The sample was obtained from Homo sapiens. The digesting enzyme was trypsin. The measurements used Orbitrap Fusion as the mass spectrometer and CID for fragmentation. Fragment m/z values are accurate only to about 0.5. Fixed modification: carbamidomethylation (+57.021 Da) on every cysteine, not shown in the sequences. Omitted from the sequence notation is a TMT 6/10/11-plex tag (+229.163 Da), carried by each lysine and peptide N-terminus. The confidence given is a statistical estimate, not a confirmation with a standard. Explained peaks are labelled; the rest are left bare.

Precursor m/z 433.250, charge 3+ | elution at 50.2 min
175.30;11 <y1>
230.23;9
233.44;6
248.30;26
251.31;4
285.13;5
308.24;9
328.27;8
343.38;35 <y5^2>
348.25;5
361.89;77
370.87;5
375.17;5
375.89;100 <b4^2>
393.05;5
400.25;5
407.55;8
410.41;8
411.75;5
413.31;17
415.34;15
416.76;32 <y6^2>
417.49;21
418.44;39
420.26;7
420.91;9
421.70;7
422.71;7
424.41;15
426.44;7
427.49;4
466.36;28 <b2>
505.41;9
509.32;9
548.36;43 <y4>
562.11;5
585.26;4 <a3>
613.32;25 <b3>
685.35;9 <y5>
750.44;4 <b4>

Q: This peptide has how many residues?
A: Peptide length = 8 residues.

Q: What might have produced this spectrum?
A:
1. VHFHLPYR | probable